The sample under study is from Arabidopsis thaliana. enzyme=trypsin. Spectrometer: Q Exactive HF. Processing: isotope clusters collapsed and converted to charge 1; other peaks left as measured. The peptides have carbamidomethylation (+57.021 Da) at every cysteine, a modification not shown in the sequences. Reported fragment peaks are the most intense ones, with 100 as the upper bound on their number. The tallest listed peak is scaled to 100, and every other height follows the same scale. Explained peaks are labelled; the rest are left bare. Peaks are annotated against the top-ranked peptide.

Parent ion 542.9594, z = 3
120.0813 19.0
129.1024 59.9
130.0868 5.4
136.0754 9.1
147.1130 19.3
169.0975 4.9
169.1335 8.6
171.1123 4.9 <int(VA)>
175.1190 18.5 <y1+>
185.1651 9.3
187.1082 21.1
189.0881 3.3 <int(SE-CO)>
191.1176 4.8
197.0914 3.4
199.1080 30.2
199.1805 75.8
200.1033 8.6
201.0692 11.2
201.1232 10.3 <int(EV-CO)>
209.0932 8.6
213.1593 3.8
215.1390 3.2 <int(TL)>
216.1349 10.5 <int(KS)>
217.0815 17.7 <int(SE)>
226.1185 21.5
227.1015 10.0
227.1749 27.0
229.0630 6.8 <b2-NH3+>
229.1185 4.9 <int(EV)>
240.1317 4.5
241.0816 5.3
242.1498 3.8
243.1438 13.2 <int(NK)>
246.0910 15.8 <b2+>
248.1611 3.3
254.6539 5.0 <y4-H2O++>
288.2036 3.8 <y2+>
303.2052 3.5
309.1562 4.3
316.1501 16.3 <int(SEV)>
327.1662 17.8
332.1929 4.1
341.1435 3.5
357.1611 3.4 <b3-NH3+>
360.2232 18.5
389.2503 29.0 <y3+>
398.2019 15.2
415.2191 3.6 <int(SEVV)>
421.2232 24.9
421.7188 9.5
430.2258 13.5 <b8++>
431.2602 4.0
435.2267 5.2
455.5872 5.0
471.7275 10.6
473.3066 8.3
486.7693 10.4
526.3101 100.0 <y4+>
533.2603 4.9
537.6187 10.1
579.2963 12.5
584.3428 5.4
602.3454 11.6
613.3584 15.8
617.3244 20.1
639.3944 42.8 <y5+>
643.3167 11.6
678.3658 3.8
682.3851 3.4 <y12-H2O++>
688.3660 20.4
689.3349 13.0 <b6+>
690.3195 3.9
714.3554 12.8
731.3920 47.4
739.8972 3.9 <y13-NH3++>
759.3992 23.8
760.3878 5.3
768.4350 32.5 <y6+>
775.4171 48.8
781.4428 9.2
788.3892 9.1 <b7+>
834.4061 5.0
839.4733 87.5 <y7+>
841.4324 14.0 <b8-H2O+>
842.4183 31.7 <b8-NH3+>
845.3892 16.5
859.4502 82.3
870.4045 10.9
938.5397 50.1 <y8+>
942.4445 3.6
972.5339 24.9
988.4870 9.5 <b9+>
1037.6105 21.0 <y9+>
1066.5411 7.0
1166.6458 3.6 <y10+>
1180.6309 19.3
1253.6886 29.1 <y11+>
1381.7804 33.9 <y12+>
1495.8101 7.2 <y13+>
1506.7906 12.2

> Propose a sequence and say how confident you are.
MNKSEVVAEIHTLR, probability 0.99